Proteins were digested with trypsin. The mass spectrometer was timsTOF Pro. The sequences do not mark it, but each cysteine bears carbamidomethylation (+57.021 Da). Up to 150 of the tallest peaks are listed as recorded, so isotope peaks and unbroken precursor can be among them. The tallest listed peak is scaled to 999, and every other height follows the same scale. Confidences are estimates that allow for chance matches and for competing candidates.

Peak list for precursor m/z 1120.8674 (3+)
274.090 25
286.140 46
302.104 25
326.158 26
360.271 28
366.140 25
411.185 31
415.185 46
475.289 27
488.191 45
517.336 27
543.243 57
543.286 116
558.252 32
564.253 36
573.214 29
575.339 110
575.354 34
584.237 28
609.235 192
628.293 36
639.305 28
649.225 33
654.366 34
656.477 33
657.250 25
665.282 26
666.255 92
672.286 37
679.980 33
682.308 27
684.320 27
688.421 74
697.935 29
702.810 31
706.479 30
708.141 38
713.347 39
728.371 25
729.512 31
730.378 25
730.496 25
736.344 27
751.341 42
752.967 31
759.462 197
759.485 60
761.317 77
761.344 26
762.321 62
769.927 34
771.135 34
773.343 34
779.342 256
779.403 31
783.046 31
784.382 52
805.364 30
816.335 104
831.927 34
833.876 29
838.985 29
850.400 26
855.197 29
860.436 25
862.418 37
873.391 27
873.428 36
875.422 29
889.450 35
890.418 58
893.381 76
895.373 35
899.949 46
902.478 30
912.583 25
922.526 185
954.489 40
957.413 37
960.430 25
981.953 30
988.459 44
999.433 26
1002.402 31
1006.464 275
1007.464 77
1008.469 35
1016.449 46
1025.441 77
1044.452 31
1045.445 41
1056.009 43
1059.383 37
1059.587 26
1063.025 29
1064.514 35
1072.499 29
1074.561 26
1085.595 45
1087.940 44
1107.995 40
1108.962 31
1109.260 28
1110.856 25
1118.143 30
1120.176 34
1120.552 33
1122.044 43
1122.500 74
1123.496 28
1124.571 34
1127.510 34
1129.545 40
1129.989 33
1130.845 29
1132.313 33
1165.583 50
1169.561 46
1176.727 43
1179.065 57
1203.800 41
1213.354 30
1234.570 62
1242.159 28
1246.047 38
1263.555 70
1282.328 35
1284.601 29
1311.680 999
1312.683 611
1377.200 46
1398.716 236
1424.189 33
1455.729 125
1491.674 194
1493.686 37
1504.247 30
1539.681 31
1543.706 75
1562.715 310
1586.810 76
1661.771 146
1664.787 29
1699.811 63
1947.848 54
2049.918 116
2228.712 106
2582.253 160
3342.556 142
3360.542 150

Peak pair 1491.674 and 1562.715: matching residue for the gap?
The gap is 71.041, which matches alanine (A), residue mass 71.037.

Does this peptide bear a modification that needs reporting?
Modifications to report: none.

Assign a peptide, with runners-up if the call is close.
{"SQFMDGINIDIEQAVDEGSPEYYALTDLVK": 0.99}

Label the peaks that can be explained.
286.140 (int. DGI), 415.185 (int. AVDE), 575.339 (y5), 609.235 (b5), 649.225 (b6-NH3), 666.255 (b6), 688.421 (y6), 728.371 (y13 2+), 751.341 (a7), 759.462 (y7), 761.317 (b7-H2O), 762.321 (b7-H2O isotope), 779.342 (b7), 784.382 (y14-NH3 2+), 850.400 (y15 2+), 893.381 (b8), 899.949 (y16 2+), 922.526 (y8), 988.459 (b9-H2O), 1006.464 (b9), 1007.464 (b9 isotope), 1008.469 (b9 2nd isotope), 1085.595 (y9), 1169.561 (y21-NH3 2+), 1234.570 (b11), 1311.680 (y11), 1312.683 (y11 isotope), 1398.716 (y12), 1455.729 (y13), 1491.674 (b13), 1562.715 (b14), 1661.771 (b15), 1699.811 (y15), 2049.918 (b19), 2582.253 (y23)